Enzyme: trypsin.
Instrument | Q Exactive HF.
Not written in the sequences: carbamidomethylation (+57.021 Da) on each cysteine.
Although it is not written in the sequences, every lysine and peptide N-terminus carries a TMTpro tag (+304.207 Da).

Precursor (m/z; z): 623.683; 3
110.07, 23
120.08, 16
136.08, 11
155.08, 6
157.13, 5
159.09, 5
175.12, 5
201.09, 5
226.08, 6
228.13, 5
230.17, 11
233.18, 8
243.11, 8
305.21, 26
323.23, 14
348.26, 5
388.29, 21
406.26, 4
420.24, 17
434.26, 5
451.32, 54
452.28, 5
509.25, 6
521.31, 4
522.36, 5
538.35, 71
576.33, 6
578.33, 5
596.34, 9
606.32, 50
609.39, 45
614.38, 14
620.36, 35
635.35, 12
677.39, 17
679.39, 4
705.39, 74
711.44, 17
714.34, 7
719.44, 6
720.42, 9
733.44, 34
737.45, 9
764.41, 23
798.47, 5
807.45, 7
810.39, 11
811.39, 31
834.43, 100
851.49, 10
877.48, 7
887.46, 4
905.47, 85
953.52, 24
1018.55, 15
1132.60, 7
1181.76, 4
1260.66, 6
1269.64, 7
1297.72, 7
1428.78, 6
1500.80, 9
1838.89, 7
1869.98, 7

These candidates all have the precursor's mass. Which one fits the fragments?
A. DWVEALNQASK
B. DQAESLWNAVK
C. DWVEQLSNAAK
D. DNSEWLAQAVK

Which one? A, DWVEALNQASK. Per candidate, the matched b and y ions number 13 for A, 2 for B, 6 for C and 2 for D.

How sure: 0.99
Assigned peaks:
m/z 159.09: imm(W)
m/z 201.09: internal-EA
m/z 228.13: internal-LN
m/z 243.11: internal-NQ
m/z 305.21: cleaved tag
m/z 420.24: b1
m/z 451.32: y1
m/z 538.35: y2
m/z 578.33: a2
m/z 606.32: b2
m/z 609.39: y3
m/z 677.39: a3
m/z 705.39: b3
m/z 719.44: y4-H2O
m/z 720.42: y4-NH3
m/z 737.45: y4
m/z 834.43: b4
m/z 851.49: y5
m/z 877.48: a5
m/z 887.46: b5-H2O
m/z 905.47: b5
m/z 1018.55: b6
m/z 1132.60: b7
m/z 1260.66: b8